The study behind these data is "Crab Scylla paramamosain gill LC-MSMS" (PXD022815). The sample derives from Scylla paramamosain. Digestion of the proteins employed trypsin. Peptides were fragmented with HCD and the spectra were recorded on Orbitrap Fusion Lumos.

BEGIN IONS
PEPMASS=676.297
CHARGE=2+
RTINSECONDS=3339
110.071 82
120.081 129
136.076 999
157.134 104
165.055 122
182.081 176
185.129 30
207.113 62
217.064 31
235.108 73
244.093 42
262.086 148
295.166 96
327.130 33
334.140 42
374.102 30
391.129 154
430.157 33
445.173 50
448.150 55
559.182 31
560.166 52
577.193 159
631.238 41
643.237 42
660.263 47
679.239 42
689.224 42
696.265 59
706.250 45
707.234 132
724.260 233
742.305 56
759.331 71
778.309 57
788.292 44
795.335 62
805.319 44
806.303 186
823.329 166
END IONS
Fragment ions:
* 182.081 = y1 +Y
* 295.166 = y2 +I
* 262.086 = b2 +M[Oxidation]N
* 391.129 = b3 +E
* 448.150 = b4 +G
* 577.193 = b5 +E
* 724.260 = b6 +F
* 823.329 = b7 +V
* 327.130 = b3-CH4SO
* 374.102 = b3-NH3
* 559.182 = b5-H2O
* 560.166 = b5-NH3
* 660.263 = b6-CH4SO
* 706.250 = b6-H2O
* 707.234 = b6-NH3
* 759.331 = b7-CH4SO
* 805.319 = b7-H2O
* 806.303 = b7-NH3
* 696.265 = a6
* 795.335 = a7
* 157.134 = internal AI-CO
* 185.129 = internal AI
* 207.113 = internal YA-CO
* 235.108 = internal YA
* 244.093 = internal NE
* 334.140 = internal GEF
* 430.157 = internal NEGE
* 120.081 = imm. F
* 136.076 = imm. Y
Peptide matches:
#1 M[Oxidation]NEGEFVYAIY, uncertain, 50%
#2 M[Oxidation]NEGEFVYALY, uncertain, 50%